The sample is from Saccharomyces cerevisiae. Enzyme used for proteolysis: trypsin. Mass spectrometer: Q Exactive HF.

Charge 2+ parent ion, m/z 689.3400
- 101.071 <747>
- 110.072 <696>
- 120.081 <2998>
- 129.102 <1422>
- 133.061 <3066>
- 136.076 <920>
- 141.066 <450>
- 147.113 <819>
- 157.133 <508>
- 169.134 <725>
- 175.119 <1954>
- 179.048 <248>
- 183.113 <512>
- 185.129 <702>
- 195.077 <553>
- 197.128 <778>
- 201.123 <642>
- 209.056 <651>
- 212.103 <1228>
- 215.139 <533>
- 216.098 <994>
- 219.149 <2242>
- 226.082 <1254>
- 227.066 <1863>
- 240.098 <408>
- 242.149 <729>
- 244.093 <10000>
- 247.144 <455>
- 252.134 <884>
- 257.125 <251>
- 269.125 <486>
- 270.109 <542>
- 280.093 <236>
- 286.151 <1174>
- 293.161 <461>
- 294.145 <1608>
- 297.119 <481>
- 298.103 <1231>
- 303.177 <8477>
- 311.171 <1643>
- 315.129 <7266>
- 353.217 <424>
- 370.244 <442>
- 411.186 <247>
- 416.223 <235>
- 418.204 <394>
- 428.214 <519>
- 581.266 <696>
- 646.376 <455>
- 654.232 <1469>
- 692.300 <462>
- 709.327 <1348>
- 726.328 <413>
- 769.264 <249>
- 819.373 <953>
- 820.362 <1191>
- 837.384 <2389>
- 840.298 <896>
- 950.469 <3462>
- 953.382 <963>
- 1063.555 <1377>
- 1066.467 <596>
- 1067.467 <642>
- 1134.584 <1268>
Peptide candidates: {"DQALLQQYDQR": "very strong, 99%"}
Formula: C58H92N18O21 | Monoisotopic mass: 1376.6684 Da | Precursor mass error: -2.2 ppm | Intensity explained: 63% | Protein match: Protein SLA2 (SLA2, P33338) | Precursor neutral mass: 1376.665 Da
Identified fragments:
ion	m/z
imm Q	101.071
imm Y	136.076
internal AL-28	157.133
y1	175.119
internal AL	185.129
a2	216.098
b2-18	226.082
b2-17	227.066
internal LQ	242.149
b2	244.093
internal QQ	257.125
y2-17	286.151
b3-18	297.119
b3-17	298.103
y2	303.177
b3	315.129
b4-17	411.186
y3	418.204
b4	428.214
y4	581.266
y5-17	692.300
y5	709.327
y6-18	819.373
y6-17	820.362
y6	837.384
y7	950.469
y8	1063.555
y9	1134.584